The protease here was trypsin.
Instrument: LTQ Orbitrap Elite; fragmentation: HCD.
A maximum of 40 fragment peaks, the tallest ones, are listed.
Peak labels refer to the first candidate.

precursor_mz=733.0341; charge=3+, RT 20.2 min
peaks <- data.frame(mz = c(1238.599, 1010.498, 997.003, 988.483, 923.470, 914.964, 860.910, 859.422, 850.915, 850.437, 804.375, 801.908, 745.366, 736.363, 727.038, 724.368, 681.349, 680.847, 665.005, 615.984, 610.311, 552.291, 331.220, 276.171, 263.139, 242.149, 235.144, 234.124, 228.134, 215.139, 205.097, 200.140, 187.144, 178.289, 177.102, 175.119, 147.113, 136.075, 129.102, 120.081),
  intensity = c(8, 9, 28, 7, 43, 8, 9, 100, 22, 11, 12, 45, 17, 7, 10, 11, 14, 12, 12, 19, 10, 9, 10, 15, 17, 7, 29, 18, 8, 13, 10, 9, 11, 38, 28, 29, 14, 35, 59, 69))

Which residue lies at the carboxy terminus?
R (arginine).

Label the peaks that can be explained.
imm F 120.081
y1 175.119
a2 177.102
b2 205.097
FK internal 276.171
y2 331.220
y8++ 552.291
y14+++ 615.984
y15+++ 665.005
y10++ 680.847
y10++ isotope 681.349
y11-H2O++ 736.363
y11++ 745.366
y12++ 801.908
y13-NH3++ 850.915
y13++ 859.422
b14-NH3++ 860.910
y14-NH3++ 914.964
y14++ 923.470
y15-NH3++ 988.483
y15++ 997.003

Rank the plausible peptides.
GFFKDLEQELHQHQERR, 99%